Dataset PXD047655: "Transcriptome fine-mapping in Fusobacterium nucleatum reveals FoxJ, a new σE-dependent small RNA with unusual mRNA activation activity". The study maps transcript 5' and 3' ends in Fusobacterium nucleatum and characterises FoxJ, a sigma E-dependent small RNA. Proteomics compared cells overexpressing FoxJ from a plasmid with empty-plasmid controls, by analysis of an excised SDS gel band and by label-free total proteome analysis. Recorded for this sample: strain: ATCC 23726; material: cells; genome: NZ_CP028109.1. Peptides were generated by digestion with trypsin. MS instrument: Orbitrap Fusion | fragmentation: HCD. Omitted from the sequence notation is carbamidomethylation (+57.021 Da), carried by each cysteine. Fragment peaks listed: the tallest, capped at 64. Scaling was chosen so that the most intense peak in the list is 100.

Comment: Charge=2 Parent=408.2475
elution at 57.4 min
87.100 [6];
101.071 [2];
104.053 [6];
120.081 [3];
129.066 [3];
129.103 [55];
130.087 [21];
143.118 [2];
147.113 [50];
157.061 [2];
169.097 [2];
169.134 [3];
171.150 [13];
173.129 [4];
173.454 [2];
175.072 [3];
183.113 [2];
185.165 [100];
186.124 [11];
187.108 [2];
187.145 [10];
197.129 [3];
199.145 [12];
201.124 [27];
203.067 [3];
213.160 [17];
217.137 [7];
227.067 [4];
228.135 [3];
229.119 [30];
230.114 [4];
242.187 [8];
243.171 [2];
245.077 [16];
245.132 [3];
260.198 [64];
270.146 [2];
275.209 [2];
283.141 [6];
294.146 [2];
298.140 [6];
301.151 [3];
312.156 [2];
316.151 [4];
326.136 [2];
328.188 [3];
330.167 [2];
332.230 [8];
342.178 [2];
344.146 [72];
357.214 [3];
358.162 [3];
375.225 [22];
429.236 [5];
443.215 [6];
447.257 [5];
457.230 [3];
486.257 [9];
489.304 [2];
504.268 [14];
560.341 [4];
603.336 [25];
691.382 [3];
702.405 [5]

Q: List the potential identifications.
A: LVVEDLK
Conf.: high
Other candidates: none found

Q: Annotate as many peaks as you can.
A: 129.103 y1-H2O+, 130.087 y1-NH3+, 147.113 y1+, 171.150 int(VV-CO), 185.165 a2+, 199.145 int(VV), 201.124 int(VE-CO), 213.160 b2+, 227.067 int(ED-H2O), 229.119 int(VE), 242.187 y2-H2O+, 243.171 y2-NH3+, 245.077 int(ED), 260.198 y2+, 326.136 int(VED-H2O), 328.188 int(VVE), 344.146 int(VED), 357.214 y3-H2O+, 358.162 int(EDL), 375.225 y3+, 443.215 int(VVED), 457.230 int(VEDL), 486.257 y4-H2O+, 504.268 y4+, 603.336 y5+, 702.405 y6+

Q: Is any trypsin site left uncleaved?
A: No.